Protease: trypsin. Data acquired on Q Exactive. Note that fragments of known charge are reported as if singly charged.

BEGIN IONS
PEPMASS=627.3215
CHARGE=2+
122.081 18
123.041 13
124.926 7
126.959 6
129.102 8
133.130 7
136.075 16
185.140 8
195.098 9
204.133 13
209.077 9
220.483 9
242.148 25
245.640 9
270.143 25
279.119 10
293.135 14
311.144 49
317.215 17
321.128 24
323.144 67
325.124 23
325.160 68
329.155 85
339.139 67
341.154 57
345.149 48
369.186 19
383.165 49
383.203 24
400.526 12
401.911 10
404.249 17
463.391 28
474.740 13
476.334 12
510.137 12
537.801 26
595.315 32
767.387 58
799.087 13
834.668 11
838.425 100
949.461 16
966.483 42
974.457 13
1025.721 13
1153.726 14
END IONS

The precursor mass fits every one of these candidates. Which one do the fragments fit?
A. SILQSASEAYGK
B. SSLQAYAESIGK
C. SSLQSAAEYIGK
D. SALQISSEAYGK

Best fit: B
b and y ions matched to peaks: 1 for A, 6 for B, 4 for C and 1 for D.

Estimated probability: 99%
Peak annotations:
ion	m/z
y8	838.425
y7	767.387
y9	966.483
b3-H2O	270.143
y4	404.249
y3	317.215
y9-NH3	949.461
immonium Y	136.075
y9-H2O++	474.740
y2	204.133
y1-H2O	129.102